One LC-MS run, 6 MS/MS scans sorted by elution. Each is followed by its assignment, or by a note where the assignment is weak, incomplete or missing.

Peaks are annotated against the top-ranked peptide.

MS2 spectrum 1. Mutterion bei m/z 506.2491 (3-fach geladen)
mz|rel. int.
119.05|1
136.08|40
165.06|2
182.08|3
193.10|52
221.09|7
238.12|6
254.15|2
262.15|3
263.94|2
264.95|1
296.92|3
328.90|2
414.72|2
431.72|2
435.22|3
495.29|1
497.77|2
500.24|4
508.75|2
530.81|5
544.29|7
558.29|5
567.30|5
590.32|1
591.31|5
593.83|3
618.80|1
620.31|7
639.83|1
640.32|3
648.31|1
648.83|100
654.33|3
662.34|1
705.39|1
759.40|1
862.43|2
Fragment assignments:
262.15  y2+ +SR
591.31  y5+ +TVE
662.34  y6+ +A
759.40  y7+ +P
618.80  b12-H2O++
500.24  precursor-NH3+++
Shortlist: {"C(+57.02)PASARNPATVESR at M+1": "70%", "something else": "30%"}

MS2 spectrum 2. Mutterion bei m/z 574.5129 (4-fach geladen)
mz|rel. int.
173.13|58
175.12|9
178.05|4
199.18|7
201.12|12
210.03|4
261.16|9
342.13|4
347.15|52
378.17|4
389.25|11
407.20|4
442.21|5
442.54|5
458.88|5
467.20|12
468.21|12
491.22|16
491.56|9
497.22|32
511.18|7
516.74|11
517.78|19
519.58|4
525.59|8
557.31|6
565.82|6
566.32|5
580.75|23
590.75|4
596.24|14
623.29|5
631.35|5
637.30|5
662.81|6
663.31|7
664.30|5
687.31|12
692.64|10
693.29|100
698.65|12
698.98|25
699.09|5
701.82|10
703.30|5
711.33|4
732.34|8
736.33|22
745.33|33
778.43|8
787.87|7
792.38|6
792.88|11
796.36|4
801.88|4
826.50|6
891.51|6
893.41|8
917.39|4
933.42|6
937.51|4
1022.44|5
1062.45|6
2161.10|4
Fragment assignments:
175.12  y1+ +R
596.24  y4+ +EM(+31.99)E
693.29  y5+ +P
347.15  y5++
893.41  y7+ +SL
1022.44  y8+ +E
711.33  y17+++
407.20  b3+ +YKD
580.75  b9++
637.30  b10++ +L
701.82  b11++ +E
468.21  b11+++
745.33  b12++ +S
497.22  b12+++
801.88  b13++ +L
736.33  b12-H2O++
792.88  b13-H2O++
173.13  internal-SL-CO
201.12  internal-SL
Shortlist: {"YKDESDREHLESLPEM(+31.99)ER": "85%", "something else": "15%"}
Modified residues: dioxidation on M16
Molecular formula: C94H147N27O38S
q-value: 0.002
Species: Saccharomyces cerevisiae

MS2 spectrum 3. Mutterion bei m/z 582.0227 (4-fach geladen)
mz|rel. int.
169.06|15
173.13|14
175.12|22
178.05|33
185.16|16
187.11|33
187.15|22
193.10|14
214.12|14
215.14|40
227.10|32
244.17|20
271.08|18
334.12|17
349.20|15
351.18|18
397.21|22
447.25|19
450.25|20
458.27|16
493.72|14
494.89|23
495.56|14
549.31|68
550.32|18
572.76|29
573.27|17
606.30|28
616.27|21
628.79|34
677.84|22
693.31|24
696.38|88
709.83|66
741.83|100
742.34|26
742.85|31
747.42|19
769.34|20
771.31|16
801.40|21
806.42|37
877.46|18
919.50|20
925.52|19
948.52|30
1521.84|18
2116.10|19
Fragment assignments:
175.12  y1+ +R
771.31  y7+
628.79  y11++
693.31  y12++ +E
741.83  y13++ +P
494.89  y13+++
351.18  b3+ +NHV
450.25  b4+ +V
549.31  b5+ +V
696.38  b6+ +F
Shortlist: {"NHVVVFM(+15.99)PEIDKETM(+31.99)GGSMR": "25%", "NHVVVFM(+15.99)PEIDKETMGGSM(+31.99)R": "10%", "something else": "65%"}
Localization is not certain.

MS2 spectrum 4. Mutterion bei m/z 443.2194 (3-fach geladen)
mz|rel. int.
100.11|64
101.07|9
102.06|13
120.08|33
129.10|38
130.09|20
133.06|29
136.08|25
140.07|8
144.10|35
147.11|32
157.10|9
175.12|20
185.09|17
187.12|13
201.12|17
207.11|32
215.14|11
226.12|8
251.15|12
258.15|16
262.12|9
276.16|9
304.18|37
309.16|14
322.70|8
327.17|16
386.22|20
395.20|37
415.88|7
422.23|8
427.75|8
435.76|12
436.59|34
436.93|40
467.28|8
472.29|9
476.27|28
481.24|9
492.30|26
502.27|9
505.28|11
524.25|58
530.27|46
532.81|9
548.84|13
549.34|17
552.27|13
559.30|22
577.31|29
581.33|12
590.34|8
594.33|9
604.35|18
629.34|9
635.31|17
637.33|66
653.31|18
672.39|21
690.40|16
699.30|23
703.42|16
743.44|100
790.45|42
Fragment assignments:
147.11  y1+ +K
276.16  y2+ +E
552.27  y4+ +M(+31.99)L
699.30  y5+ +M(+15.99)
304.18  b2+ +RF
201.12  b3++ +P
530.27  b4+ +E
629.34  b5+ +V
129.10  y1-H2O+
130.09  y1-NH3+
258.15  y2-H2O+
635.31  y5-CH4SO+
502.27  a4+
102.06  E immonium
120.08  F immonium
Shortlist: {"RFPEVM(+15.99)M(+31.99)LEK": "90%"}
Modified residues: oxidation on M6 and dioxidation on M7
Molecular formula: C57H94N14O18S2
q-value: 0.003
Species: Saccharomyces cerevisiae

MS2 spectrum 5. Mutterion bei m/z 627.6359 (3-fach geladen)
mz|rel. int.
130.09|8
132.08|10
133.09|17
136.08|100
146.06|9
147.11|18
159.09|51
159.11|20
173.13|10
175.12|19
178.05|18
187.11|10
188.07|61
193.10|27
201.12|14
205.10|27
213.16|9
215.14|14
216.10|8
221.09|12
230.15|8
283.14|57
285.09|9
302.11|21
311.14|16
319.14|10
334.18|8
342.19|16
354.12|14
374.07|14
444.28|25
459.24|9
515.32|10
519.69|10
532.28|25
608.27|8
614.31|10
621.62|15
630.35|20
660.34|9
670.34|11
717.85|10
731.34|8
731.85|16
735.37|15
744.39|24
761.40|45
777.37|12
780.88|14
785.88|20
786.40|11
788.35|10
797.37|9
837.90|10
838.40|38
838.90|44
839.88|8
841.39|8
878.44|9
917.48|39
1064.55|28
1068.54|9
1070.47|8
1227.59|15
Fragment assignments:
175.12  y1+ +R
532.28  y4+ +GK(+57.02)D
660.34  y5+ +Q
761.40  y6+ +T
917.48  y8+ +GV
459.24  y8++
1064.55  y9+ +F
614.31  y10++ +Y
735.37  y12++ +NQ
785.88  y13++ +T
311.14  b2+ +FY
777.37  y13-NH3++
283.14  a2+
621.62  precursor-H2O+++
136.08  Y immonium
Shortlist: {"FYTNQYFGVTQGK(+57.02)DR": "50%", "FYTNQYFGVTQGKD(+57.02)R": "25%", "something else": "25%"}
Localization is not certain.

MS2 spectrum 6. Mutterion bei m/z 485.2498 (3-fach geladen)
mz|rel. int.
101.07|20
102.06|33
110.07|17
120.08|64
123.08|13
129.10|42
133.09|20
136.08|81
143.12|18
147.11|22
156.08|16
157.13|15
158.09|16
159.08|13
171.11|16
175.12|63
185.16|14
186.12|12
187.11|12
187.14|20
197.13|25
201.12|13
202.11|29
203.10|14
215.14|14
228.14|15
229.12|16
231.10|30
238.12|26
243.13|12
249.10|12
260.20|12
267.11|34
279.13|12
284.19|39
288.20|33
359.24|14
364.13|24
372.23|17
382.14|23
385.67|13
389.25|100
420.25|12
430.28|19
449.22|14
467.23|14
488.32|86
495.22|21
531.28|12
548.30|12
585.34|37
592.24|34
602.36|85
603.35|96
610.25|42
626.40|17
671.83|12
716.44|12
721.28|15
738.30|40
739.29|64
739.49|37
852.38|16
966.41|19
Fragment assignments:
175.12  y1+ +R
288.20  y2+ +L
389.25  y3+ +T
488.32  y4+ +V
602.36  y5+ +N
267.11  b2+ +EH
382.14  b3+ +D
495.22  b4+ +I
610.25  b5+ +D
739.29  b6+ +Q(+0.98)
852.38  b7+ +L
966.41  b8+ +N
158.09  y1-NH3+
372.23  y3-NH3+
186.12  y3-H2O++
585.34  y5-NH3+
249.10  b2-H2O+
364.13  b3-H2O+
592.24  b5-H2O+
721.28  b6-H2O+
102.06  a1+
187.14  internal-TL-CO
197.13  internal-TL-H2O
201.12  internal-VT
215.14  internal-TL
228.14  internal-LN
229.12  internal-DI
243.13  internal-Q(+0.98)L
110.07  H immonium
Shortlist: {"EHDIDQ(+0.98)LNVTLR": "65%", "EHDIDQLN(+0.98)VTLR": "35%"}
Localization is not certain.
Species: Saccharomyces cerevisiae

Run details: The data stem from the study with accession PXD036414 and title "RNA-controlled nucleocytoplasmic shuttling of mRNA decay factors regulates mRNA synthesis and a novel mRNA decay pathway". The sample was sourced from Saccharomyces cerevisiae. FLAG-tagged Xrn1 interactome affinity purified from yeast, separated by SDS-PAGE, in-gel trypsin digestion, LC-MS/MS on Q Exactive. Sample details: treatment: anti-FLAG pull-down (bait Xrn1-FLAG); extract: SDS-PAGE in-gel tryptic digest. The peptides result from digestion with trypsin. Instrument: Q Exactive; fragmentation: HCD.